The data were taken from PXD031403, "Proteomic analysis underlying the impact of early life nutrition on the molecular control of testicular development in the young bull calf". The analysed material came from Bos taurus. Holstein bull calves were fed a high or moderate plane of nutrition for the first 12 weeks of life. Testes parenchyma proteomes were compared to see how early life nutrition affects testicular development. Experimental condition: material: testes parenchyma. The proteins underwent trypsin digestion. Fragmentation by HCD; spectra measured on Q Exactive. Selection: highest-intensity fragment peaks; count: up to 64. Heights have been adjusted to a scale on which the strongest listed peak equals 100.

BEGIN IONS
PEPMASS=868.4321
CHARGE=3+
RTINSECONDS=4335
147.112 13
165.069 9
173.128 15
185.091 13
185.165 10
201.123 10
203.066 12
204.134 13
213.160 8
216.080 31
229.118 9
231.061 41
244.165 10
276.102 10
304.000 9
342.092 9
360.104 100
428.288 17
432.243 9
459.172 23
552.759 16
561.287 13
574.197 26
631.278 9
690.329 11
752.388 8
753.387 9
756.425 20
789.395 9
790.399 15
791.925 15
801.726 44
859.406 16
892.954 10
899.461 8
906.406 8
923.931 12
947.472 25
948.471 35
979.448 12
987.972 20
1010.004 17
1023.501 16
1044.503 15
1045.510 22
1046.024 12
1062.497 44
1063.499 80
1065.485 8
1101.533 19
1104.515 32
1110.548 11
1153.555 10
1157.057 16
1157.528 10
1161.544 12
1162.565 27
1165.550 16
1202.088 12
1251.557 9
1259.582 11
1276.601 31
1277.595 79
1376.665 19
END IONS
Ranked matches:
  LSPSEASFSDVRLEEAEPPNSLTK (90%)
Modifications: none | Elemental formula: C112H179N29O42 | Theoretical neutral mass: 2602.2762 Da | Precursor mass error: -0.7 ppm | Matched intensity: 20% | Cleavages seen: 9 of 23 | Residues the ladder does not order: L1-S2, S4-E5, S7-F8, S9-D10, V11-R12, L13-E17, P18-T23
What each peak is: y1 = 147.112, a2 = 173.128, b2 = 201.123, y7 = 756.425, y14^2 = 791.925, y22^3 = 801.726, y16^2 = 892.954, y18^2 = 1010.004, y19^2 = 1045.510, y20-17^2 = 1101.533, y21^2 = 1153.555, y22^2 = 1202.088, b12-17 = 1259.582, b12 = 1276.601